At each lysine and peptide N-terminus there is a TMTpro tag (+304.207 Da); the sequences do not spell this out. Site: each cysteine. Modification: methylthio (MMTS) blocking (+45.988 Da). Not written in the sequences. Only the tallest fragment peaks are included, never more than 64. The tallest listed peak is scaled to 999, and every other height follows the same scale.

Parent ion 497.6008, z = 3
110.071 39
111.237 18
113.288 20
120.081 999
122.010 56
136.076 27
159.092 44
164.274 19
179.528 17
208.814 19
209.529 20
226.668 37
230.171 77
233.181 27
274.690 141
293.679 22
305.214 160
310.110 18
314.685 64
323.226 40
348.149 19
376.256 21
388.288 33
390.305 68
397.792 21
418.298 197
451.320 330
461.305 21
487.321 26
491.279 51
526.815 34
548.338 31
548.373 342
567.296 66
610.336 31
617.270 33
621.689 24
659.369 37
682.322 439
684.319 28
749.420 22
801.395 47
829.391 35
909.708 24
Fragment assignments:
  120.081 imm(F)
  274.690 y(2) 2+
  305.214 tag ion
  390.305 a(1)
  418.298 b(1)
  451.320 y(1)
  548.373 y(2)
  567.296 b(2)
  682.322 b(3)
  801.395 a(4)
  829.391 b(4)
Leading candidate: LCDFNPK
Confidence in the match: 0.99
Alternative assignments: none
Calculated monoisotopic mass: 1489.7918 Da | Intensity explained: 73% | Precursor neutral mass: 1489.781 Da | Order not shown by the fragments: none

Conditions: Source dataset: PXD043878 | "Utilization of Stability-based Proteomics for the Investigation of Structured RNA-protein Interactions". Origin (species): Homo sapiens. Sample details: strain: LNCaP; material: nuclear lysate. Cleaved with trypsin. For these measurements the instrument was Orbitrap Exploris 480 and fragmentation was done by HCD.